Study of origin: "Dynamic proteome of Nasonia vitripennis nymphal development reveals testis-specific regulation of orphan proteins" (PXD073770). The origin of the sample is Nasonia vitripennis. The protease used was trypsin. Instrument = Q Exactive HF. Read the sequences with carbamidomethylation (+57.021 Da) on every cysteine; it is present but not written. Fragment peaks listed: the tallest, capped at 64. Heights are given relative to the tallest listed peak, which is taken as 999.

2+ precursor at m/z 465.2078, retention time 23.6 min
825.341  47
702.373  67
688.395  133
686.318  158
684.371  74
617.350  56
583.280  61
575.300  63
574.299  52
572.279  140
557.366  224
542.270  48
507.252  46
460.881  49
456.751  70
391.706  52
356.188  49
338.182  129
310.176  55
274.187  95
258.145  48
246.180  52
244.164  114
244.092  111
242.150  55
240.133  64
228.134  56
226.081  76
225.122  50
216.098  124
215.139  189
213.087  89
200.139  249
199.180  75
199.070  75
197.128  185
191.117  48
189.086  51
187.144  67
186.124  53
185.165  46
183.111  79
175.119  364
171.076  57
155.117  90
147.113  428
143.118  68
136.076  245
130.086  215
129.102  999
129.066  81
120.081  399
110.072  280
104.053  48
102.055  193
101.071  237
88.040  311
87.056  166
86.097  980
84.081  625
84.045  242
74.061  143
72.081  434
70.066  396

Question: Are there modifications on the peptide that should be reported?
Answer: No, none to report.

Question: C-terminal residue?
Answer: Arginine, i.e. R.

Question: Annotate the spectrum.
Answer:
  175.12 y1
  338.18 y2
  572.28 y4
  686.32 y5
  244.09 b2
  226.08 b2-H2O
  87.06 a1
  216.10 a2
  84.05 imm E-H2O
  102.06 imm E
  120.08 imm F
  136.08 imm Y

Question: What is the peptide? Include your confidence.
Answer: NENSFYR (prob. 98%)